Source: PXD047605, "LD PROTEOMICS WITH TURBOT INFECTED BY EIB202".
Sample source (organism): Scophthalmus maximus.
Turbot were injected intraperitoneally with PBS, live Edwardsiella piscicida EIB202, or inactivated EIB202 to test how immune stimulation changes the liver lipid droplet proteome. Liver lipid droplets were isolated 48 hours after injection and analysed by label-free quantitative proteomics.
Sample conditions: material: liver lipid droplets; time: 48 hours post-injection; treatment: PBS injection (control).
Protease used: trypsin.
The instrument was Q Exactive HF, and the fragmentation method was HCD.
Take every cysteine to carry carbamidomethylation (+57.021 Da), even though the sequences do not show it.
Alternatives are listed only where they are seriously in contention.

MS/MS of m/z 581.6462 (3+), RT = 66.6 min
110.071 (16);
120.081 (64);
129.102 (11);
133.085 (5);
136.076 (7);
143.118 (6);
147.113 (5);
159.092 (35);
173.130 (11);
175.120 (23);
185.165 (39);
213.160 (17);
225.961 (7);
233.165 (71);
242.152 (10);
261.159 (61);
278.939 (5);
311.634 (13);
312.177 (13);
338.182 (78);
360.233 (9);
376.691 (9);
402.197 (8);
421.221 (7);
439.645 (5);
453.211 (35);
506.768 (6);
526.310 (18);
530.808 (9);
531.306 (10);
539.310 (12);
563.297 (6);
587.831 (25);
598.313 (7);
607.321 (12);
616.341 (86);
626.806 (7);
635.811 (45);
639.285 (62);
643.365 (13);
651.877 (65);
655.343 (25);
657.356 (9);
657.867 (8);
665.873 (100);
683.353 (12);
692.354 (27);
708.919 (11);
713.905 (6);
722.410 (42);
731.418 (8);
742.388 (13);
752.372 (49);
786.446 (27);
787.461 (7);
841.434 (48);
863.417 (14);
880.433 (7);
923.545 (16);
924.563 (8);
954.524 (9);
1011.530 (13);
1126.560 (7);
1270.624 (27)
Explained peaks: 175.120 y1 | 312.177 y2 | 526.310 y4 | 655.343 y5 | 841.434 y6 | 421.221 y6++ | 954.524 y7 | 1011.530 y8 | 1126.560 y9 | 1270.624 y11 | 635.811 y11++ | 692.354 y12++ | 261.159 b2 | 360.233 b3 | 626.806 y11-H2O++ | 683.353 y12-H2O++ | 233.165 a2 | 110.071 imm H | 120.081 imm F | 159.092 imm W
First choice: FLVIGSDGLWETLHR
How sure: 99%
Modifications: none; Molecular formula: C81H123N21O22; Backbone bonds with an ion: 11 of 14; Observed mass: 1741.917 Da; Residues whose order the peaks leave open: F1-L2, G5-S6, T12-L13